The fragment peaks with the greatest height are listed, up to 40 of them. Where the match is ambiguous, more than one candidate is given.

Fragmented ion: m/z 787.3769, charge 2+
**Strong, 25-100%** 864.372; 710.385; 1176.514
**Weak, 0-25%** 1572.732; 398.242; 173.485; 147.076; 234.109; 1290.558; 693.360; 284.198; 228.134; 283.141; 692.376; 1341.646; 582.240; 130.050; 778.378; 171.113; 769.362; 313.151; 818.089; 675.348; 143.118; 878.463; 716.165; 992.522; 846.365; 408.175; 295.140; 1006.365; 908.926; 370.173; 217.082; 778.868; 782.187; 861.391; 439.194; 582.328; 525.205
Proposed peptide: GILNPSQPGQSSSSSQ (very high, 99%)
Theoretical neutral mass: 1572.7380 Da
Mass error: +0.8 ppm
Backbone bonds with an ion: 9 of 15
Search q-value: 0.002
Protein's organism: Homo sapiens
Peak identities:
147.076 y1
234.109 y2
408.175 y4
582.240 y6
864.372 y9
1176.514 y12
1290.558 y13
171.113 b2
284.198 b3
398.242 b4
582.328 b6
710.385 b7
992.522 b10
130.050 y1-NH3
217.082 y2-NH3
846.365 y9-H2O
692.376 b7-H2O
693.360 b7-NH3
143.118 a2
778.378 prec-H2O(2+)
778.868 prec-NH3(2+)
228.134 internal LN
283.141 internal QPG
295.140 internal PSQ-H2O
313.151 internal PSQ
370.173 internal SQPG

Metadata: Source organism: Homo sapiens. Sample details: run type: fraction series; strain: SK-N-MC expressing HLA-A*02:01; material: cells; health: Ewing sarcoma; treatment: untreated; extract: HLA class I peptides (bb7.2 immunoprecipitation); fraction: 2. No protease step here; the peptides were measured undigested. Measurements were performed with Orbitrap Fusion as the instrument.